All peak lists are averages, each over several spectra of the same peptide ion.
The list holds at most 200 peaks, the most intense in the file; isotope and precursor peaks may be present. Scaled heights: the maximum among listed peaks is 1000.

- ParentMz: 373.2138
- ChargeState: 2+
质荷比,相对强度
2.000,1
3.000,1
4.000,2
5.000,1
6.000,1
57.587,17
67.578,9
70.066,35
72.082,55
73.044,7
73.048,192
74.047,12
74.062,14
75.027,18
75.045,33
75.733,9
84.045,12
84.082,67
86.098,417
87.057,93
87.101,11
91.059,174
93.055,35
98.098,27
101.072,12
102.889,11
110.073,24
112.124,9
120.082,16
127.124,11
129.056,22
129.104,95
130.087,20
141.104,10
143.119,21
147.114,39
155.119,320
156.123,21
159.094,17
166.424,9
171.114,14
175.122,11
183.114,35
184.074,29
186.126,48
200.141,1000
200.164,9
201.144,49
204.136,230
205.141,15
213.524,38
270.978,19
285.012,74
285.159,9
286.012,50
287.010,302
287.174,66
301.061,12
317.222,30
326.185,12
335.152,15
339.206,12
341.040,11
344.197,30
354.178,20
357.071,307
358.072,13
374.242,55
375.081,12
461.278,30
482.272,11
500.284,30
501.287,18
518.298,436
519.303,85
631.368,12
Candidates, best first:
  [Carbamidomethyl]-GIGSGLGK (confidence 0.99)
Modified residues: carbamidomethylation on the N-terminus
Molecular formula: C31H56N10O11
Cleavages seen: 5 of 7
From protein: Large ribosomal subunit protein uL15 (rplO, P02413)
Organism: Escherichia coli
What each peak is:
K-17 immonium: 84.082
L/I immonium: 86.098
a(1): 87.057
L/I immonium iso1: 87.101
y(1)-18: 129.104
y(1)-17: 130.087
internal IG-28: 143.119
y(1): 147.114
internal IG: 171.114
y(2)-18: 186.126
a(2): 200.141
a(2) iso1: 201.144
y(2): 204.136
y(2) iso1: 205.141
b(3): 285.159
y(3): 317.222
b(4)-18: 354.178
y(5): 461.278
y(6)-18: 500.284
y(6)-18 iso1: 501.287
y(6): 518.298
y(6) iso1: 519.303

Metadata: Material from Escherichia coli was analysed. Fragmentation was done with HCD.